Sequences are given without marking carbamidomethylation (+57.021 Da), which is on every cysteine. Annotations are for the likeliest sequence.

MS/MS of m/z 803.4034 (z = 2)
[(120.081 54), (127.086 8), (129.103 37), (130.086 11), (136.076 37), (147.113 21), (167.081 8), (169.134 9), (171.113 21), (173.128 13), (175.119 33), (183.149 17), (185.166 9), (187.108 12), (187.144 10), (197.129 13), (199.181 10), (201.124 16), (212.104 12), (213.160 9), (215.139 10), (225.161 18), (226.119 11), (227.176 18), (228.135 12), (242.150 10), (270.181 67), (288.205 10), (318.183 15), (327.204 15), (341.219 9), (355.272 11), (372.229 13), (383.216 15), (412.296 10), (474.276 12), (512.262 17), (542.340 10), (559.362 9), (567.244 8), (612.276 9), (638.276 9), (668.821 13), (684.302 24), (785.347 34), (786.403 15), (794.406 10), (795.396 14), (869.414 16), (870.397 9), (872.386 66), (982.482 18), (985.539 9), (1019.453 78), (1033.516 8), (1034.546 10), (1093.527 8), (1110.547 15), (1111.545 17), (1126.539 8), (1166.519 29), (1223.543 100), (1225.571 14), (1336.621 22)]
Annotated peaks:
m/z 175.12: y1
m/z 383.22: y3
m/z 512.26: y4
m/z 684.30: y6
m/z 785.35: y7
m/z 872.39: y8
m/z 1019.45: y9
m/z 1166.52: y10
m/z 1223.54: y11
m/z 612.28: y11^2+
m/z 1336.62: y12
m/z 668.82: y12^2+
m/z 171.11: b2
m/z 270.18: b3
m/z 794.41: p-H2O^2+
m/z 185.17: internal-VL-CO
m/z 213.16: internal-VL
m/z 318.18: internal-LGF
m/z 327.20: internal-GVLG
m/z 120.08: imm(F)
Assignment: LGVLGFFSTGDEHAR
Chance of being right: 0.99
Chemical formula: C72H108N20O22 | Precursor mass error: -1.5 ppm | Bonds covered: 11 of 14 | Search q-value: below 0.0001 | Protein: Carboxylic ester hydrolase (Ces2g, E9PV38) | Observed mass: 1604.792 Da

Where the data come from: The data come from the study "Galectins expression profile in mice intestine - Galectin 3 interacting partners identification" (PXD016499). The sample was sourced from Mus musculus. Conditions of this sample: strain: C57BL/6; material: jejunum enterocytes. Proteolytic enzyme: trypsin. Fragmentation was done with HCD.